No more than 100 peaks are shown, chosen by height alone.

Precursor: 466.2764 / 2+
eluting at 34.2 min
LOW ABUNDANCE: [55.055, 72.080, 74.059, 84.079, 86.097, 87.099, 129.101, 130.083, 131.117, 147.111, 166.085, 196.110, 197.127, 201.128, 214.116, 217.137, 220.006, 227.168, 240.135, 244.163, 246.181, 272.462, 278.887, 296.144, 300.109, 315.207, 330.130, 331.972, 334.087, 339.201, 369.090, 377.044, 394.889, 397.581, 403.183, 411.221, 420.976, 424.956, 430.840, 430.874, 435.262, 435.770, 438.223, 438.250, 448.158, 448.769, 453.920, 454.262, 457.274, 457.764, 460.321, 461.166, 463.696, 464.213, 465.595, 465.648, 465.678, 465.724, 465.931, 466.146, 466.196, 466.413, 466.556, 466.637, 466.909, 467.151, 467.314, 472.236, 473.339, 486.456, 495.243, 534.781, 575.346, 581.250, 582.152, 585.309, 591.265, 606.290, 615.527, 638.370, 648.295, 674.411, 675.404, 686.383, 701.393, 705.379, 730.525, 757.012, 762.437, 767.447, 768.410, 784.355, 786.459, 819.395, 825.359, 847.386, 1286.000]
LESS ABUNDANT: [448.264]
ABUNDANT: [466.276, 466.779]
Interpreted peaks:
147.111  y1 +K
246.181  y2 +V
460.321  y4 +IT
575.346  y5 +D
674.411  y6 +V
472.236  b4
686.383  b6 +IT
240.135  b2-H2O
339.201  b3-H2O
767.447  b7-H2O
768.410  b7-NH3
457.274  prec-H2O^2
457.764  prec-NH3^2
466.276  prec^2
72.080  immonium V
86.097  immonium L/I
What it could be:
1. (fo)-TKVDITVK | 85%
Explained intensity: 36% | Bonds covered: 5 of 7 | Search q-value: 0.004 | Protein match: 20 kDa chaperonin, chloroplastic (L484_004086, W9R4V1) | Residues: 113-120 | Precursor neutral mass: 930.538 Da | Residues whose order the peaks leave open: T1-K2, I5-T6

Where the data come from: Source organism: Morus alba. Sample conditions: material: suspension culture cells; extract: total protein, phenol extraction, tryptic digest; time: 72 h. Proteins were digested with trypsin. MS instrument: 6550 iFunnel Q-TOF LC/MS | fragmentation: CID.